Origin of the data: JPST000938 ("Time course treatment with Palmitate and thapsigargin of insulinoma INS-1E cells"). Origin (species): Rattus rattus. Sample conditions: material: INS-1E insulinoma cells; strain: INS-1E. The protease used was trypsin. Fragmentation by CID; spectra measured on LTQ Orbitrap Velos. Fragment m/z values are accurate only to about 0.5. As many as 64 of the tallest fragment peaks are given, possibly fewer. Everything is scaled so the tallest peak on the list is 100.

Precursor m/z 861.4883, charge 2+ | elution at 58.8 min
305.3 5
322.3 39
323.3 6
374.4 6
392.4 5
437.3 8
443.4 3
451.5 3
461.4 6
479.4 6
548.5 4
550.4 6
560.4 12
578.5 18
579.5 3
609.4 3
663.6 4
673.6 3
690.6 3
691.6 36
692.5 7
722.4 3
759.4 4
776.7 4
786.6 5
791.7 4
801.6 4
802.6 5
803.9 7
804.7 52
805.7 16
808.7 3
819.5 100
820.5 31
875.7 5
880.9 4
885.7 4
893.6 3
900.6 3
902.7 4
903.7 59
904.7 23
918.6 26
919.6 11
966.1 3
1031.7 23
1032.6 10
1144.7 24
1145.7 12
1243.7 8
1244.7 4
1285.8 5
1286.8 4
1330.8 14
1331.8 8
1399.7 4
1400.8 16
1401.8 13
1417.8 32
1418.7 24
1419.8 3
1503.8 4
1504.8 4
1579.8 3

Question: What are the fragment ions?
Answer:
  322.3 y2+
  437.3 y3+
  609.4 y5+
  722.4 y6+
  819.5 y7+
  918.6 y8+
  1031.7 y9+
  1144.7 y10+
  1330.8 y12+
  392.4 b1+
  479.4 b2+
  578.5 b3+
  691.6 b4+
  804.7 b5+
  903.7 b6+
  1285.8 b10+
  1400.8 b11+
  305.3 y2-NH3+
  801.6 y7-H2O+
  802.6 y7-NH3+
  900.6 y8-H2O+
  461.4 b2-H2O+
  560.4 b3-H2O+
  673.6 b4-H2O+
  786.6 b5-H2O+
  885.7 b6-H2O+
  451.5 a2+
  550.4 a3+
  663.6 a4+
  776.7 a5+
  875.7 a6+
  579.5 b3+ 13C
  692.5 b4+ 13C
  805.7 b5+ 13C
  820.5 y7+ 13C
  904.7 b6+ 13C
  919.6 y8+ 13C
  1032.6 y9+ 13C
  1145.7 y10+ 13C
  1286.8 b10+ 13C
  1331.8 y12+ 13C
  1401.8 b11+ 13C

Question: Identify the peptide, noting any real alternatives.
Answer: [iTRAQ8plex]-SSVLLVPLGDDFR
Estimated confidence: 99%